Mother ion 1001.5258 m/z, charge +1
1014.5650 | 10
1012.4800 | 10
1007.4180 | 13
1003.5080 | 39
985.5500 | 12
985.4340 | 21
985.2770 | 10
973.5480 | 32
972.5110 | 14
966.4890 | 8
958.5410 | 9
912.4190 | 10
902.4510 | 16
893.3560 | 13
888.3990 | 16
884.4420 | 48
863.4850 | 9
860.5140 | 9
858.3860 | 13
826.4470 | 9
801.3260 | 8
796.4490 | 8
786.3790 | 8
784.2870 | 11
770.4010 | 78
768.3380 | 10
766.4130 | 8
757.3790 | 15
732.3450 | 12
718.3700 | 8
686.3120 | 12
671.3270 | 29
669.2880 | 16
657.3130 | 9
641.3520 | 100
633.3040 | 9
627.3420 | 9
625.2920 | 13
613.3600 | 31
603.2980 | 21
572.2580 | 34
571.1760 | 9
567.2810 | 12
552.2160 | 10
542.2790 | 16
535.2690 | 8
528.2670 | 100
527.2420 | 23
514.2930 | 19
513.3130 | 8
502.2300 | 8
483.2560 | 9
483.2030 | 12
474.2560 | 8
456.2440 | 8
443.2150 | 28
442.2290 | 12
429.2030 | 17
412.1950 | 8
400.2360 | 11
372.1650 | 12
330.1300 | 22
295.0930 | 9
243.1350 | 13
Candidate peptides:
#1 VADIELENV (60%)
#2 VVAEELENV (30%)
Neutral mass: 1000.519 Da
Peak identities for the leading candidate: 429.2030 int(ADIE), 456.2440 y4-H2O, 474.2560 y4, 528.2670 b5, 603.2980 y5, 613.3600 a6, 641.3520 b6, 770.4010 b7, 884.4420 b8, 902.4510 y8

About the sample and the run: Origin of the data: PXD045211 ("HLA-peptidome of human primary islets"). Source organism: Homo sapiens. Recorded for this sample: material: pancreatic islets; clinical group: non-diabetic donor; treatment: none (untreated); extract: HLA class I-bound peptides (W6/32 immunoprecipitation). Prep note: protease digestion skipped. Spectra from timsTOF SCP.